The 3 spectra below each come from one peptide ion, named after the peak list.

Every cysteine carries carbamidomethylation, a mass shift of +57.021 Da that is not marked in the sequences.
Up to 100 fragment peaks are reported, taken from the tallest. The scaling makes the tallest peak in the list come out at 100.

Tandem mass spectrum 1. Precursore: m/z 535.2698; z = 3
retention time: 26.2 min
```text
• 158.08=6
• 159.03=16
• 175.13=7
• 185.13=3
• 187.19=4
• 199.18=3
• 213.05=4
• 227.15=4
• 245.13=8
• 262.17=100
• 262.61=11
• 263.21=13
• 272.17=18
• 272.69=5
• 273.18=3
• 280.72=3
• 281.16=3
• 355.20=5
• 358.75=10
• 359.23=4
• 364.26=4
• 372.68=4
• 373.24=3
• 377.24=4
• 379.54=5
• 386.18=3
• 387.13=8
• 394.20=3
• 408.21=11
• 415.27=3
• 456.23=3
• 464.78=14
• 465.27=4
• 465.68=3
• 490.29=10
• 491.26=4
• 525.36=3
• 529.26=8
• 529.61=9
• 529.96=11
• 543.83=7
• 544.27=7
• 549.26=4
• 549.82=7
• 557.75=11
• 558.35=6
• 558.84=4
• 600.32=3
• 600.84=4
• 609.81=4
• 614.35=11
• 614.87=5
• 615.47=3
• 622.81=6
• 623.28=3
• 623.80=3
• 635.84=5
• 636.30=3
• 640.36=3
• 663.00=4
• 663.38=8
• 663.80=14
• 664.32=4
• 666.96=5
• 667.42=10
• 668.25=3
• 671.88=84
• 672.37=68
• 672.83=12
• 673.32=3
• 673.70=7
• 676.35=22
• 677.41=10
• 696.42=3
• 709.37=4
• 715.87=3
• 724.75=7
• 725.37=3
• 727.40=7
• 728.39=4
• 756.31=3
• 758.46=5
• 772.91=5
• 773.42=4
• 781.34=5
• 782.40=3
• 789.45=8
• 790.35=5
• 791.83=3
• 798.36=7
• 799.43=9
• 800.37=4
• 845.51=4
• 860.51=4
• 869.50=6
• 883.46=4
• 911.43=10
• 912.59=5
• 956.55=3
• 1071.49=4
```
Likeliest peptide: RDDRNSALWLDSR (0.99)
Error: +0.8 ppm
Peak labels: 159.03 is imm W | 175.13 is y1+ | 262.17 is y2+ | 272.17 is b2+ | 377.24 is y3+ | 387.13 is b3+ | 408.21 is b7++ | 464.78 is b8++ | 490.29 is y4+ | 491.26 is y4+ isotope | 529.61 is precursor-H2O+++ | 557.75 is b9++ | 614.35 is b10++ | 671.88 is b11++ | 676.35 is y5+ | 677.41 is y5+ isotope | 789.45 is y6+ | 790.35 is y6+ isotope | 860.51 is y7+ | 911.43 is b8-NH3+ | 912.59 is b8-NH3+ isotope

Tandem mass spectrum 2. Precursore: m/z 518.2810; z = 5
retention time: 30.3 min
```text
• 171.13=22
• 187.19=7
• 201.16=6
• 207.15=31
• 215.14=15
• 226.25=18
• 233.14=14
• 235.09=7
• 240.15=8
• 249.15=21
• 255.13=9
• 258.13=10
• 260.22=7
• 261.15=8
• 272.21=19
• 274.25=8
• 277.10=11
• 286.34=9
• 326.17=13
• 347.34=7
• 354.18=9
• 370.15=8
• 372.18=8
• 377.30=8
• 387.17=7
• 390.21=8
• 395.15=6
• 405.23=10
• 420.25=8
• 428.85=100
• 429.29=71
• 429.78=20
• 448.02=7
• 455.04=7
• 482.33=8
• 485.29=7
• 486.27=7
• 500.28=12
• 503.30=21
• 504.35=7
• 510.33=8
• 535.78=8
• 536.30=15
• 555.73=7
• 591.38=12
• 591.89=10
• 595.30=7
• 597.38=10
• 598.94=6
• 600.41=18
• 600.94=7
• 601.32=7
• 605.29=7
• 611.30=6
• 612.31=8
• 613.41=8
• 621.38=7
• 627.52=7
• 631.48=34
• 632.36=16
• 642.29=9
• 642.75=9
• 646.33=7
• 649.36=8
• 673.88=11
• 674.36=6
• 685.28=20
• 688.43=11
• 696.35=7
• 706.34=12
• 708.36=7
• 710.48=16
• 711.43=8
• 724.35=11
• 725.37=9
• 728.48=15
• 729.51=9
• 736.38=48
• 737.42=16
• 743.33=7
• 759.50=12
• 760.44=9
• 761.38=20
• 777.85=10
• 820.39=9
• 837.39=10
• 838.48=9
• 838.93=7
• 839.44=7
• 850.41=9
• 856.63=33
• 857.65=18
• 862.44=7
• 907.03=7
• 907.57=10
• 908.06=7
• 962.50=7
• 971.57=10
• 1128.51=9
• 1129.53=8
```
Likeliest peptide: LGSFLEQHSELFEVDPKKGVSLK (0.99)
Error: -0.3 ppm
Peak labels: 171.13 is b2+ | 240.15 is b3-H2O+ | 258.13 is b3+ | 260.22 is y2+ | 347.34 is y3+ | 387.17 is b4-H2O+ | 405.23 is b4+ | 428.85 is y8++ | 485.29 is y5-H2O+ | 500.28 is b5-H2O+ or b9++ | 503.30 is y5+ | 504.35 is y5+ isotope | 600.41 is y11++ | 612.31 is b11-H2O++ | 621.38 is b11++ | 631.48 is y6+ | 632.36 is y6+ isotope | 673.88 is y12++ | 759.50 is y7+ | 856.63 is y8+ | 857.65 is y8+ isotope | 907.03 is y16++ | 971.57 is y9+ | 1128.51 is b10+

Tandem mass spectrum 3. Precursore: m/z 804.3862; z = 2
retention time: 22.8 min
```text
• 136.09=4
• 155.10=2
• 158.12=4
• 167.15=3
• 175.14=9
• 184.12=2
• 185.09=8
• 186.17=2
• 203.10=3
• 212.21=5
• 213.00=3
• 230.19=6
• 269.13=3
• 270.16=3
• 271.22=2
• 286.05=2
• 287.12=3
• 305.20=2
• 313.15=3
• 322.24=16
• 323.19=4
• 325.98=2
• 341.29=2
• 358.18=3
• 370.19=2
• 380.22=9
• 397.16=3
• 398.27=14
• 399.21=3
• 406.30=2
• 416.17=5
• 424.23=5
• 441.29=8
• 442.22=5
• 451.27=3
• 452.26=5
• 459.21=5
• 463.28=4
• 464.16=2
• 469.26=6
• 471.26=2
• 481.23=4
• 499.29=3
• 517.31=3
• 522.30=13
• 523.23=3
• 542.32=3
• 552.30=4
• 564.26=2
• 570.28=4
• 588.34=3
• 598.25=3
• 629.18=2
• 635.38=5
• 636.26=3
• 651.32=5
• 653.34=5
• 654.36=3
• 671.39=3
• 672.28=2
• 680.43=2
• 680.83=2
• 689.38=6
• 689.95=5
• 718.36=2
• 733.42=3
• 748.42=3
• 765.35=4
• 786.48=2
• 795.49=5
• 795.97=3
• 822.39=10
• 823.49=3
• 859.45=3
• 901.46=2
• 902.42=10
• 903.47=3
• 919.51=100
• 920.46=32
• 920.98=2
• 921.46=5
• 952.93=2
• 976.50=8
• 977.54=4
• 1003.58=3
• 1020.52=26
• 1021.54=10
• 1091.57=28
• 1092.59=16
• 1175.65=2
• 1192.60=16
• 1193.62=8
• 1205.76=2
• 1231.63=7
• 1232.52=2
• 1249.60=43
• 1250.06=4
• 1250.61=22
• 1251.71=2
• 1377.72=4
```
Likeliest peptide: ETKGTATPGNEAEFR (0.99)
Error: -0.5 ppm
Peak labels: 158.12 is y1-NH3+ | 175.14 is y1+ | 203.10 is a2+ | 305.20 is y2-NH3+ | 322.24 is y2+ | 341.29 is b3-H2O+ | 398.27 is b4-H2O+ | 416.17 is b4+ | 451.27 is y3+ | 499.29 is b5-H2O+ | 517.31 is b5+ | 522.30 is y4+ | 523.23 is y4+ isotope | 570.28 is b6-H2O+ | 588.34 is b6+ | 651.32 is y5+ | 671.39 is b7-H2O+ | 689.38 is b7+ | 748.42 is y6-NH3+ | 765.35 is y6+ | 786.48 is b8+ | 822.39 is y7+ | 823.49 is y7+ isotope | 901.46 is y8-H2O+ | 902.42 is y8-NH3+ | 903.47 is y8-NH3+ isotope | 919.51 is y8+ | 920.46 is y8+ isotope | 1003.58 is y9-NH3+ | 1020.52 is y9+ | 1021.54 is y9+ isotope | 1091.57 is y10+ | 1092.59 is y10+ isotope | 1175.65 is y11-NH3+ | 1192.60 is y11+ | 1193.62 is y11+ isotope | 1231.63 is y12-H2O+ | 1249.60 is y12+ | 1377.72 is y13+

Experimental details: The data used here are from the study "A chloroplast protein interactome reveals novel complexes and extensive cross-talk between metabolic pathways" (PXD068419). organism=Chlamydomonas reinhardtii. Sample details: material: cells; genotype: expressing Venus-3xFLAG-tagged chloroplast protein; treatment: anti-FLAG affinity purification; medium: TP medium, air bubbling, 150 umol photons m-2 s-1 light; extract: FLAG pull-down eluate, in-gel tryptic digest. For digestion, trypsin was used. The mass spectrometer used for acquisition was Orbitrap Fusion Lumos. Fragment tolerance: 0.5 m/z.